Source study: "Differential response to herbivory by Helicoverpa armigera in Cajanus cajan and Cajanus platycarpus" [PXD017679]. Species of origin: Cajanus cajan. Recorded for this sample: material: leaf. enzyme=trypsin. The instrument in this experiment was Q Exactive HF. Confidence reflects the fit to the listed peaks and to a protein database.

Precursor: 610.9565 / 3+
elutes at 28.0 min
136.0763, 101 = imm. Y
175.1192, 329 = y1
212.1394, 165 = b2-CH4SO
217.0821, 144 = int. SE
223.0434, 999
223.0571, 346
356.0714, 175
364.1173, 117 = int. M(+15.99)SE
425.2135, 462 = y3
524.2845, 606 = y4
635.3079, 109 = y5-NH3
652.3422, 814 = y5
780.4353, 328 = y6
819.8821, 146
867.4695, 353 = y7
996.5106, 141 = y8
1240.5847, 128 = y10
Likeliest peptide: KM(+15.99)SEVDEESKQVSYR, probability 99%
Modified residues: oxidation on M2; Elemental formula: C75H123N21O30S; Monoisotopic mass: 1829.8465 Da; Error: +0.6 ppm; Intensity explained: 69%; Protein: Stromal 70 kDa heat shock-related protein, chloroplastic (KK1_017786, A0A151T835); Protein's organism: Cajanus cajan